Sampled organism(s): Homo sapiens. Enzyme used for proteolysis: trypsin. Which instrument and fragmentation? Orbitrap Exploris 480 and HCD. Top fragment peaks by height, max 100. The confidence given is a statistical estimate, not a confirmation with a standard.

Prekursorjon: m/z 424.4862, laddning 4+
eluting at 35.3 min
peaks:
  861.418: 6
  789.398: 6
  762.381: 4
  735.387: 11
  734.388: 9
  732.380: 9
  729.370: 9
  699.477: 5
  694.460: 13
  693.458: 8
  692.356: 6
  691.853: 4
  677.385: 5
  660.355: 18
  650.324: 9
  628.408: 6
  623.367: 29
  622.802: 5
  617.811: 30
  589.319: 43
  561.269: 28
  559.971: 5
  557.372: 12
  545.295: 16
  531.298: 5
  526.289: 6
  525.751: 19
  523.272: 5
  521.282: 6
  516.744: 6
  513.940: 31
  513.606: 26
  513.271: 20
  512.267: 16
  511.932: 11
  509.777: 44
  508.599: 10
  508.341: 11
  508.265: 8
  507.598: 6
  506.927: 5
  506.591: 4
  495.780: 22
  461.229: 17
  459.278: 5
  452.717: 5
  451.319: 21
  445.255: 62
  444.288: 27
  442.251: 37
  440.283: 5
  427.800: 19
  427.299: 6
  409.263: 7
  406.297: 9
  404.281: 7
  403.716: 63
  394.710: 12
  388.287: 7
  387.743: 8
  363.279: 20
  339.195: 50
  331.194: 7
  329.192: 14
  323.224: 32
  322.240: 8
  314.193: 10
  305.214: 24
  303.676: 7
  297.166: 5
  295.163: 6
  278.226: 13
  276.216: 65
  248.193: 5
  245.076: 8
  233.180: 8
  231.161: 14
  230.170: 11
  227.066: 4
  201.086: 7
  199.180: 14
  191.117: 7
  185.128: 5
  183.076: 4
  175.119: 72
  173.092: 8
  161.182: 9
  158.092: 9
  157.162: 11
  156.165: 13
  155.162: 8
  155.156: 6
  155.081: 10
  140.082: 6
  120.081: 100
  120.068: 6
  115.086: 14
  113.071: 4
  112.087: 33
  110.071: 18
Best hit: (tmtpro)-RLAEDEAFQRR
Est. probability: 0.99
Molecular formula: C66[13C]7H120N22[15N]2O22
Theoretical neutral mass: 1693.9185 Da
Intensity explained: 54%
Source protein: Plectin (PLEC, Q15149)
Location: 2005-2015
Species: Homo sapiens
Observed mass: 1693.916 Da
Residues whose order the peaks leave open: Q9-R10
Labelled peaks:
- 112.087: imm(R-NH3)
- 120.081: imm(F)
- 158.092: y1-NH3+
- 173.092: internal-AE-CO
- 175.119: y1+
- 183.076: internal-AE-H2O
- 185.128: internal-LA
- 201.086: internal-AE
- 227.066: internal-ED-H2O
- 231.161: b1++
- 245.076: internal-ED
- 295.163: y4-NH3++
- 303.676: y4++
- 305.214: tag ion
- 314.193: y2-NH3+
- 323.224: b3++
- 339.195: y5++
- 387.743: b4++
- 394.710: y6-H2O++
- 403.716: y6++
- 442.251: y3-NH3+
- 445.255: b5++
- 452.717: y7-NH3++
- 459.278: y3+
- 461.229: y7++
- 509.777: b6++
- 516.744: y8-H2O++
- 525.751: y8++
- 545.295: b7++
- 557.372: b2-NH3+
- 561.269: y9++
- 589.319: y4-NH3+
- 617.811: y10++
- 628.408: b3-NH3+
- 660.355: y5-NH3+
- 677.385: y5+
- 789.398: y6-NH3+